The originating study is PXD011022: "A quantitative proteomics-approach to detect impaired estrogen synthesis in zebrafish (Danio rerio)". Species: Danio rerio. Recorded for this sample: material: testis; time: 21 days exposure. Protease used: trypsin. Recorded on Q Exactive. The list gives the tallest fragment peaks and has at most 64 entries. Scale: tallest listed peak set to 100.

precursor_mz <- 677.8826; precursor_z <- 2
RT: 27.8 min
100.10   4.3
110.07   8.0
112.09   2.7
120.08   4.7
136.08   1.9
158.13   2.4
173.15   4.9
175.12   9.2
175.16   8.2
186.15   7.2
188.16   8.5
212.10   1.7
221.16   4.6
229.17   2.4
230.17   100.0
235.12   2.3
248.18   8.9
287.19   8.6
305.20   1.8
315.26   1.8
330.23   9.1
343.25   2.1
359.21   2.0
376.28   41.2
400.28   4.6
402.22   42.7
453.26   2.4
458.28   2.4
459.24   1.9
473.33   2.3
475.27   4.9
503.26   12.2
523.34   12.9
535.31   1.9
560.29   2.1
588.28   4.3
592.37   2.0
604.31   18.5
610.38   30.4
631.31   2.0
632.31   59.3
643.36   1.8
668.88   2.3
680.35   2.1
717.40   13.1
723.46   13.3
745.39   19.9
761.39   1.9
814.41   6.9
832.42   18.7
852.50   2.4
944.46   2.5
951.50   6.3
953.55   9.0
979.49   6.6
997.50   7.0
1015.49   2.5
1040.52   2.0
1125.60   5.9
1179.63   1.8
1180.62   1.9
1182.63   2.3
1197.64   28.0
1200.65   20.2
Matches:
#1 [TMT6plex]-GDTEISFK[TMT6plex] [0.99]
PTMs: a TMT 6/10/11-plex tag on the N-terminus and a TMT 6/10/11-plex tag on K8; Elemental formula: C55[13C]8H101N11[15N]2O19; Backbone bonds with an ion: 7 of 7; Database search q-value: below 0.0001; Observed mass: 1353.751 Da; Order not shown by the fragments: none
Annotated peaks: 376.28 y1; 523.34 y2; 610.38 y3; 723.46 y4; 852.50 y5; 953.55 y6; 287.19 b1; 402.22 b2; 503.26 b3; 632.31 b4; 745.39 b5; 832.42 b6; 979.49 b7; 592.37 y3-H2O; 814.41 b6-H2O; 475.27 a3; 604.31 a4; 717.40 a5; 951.50 a7; 668.88 precursor-H2O++; 120.08 Imm-F; 230.17 tag ion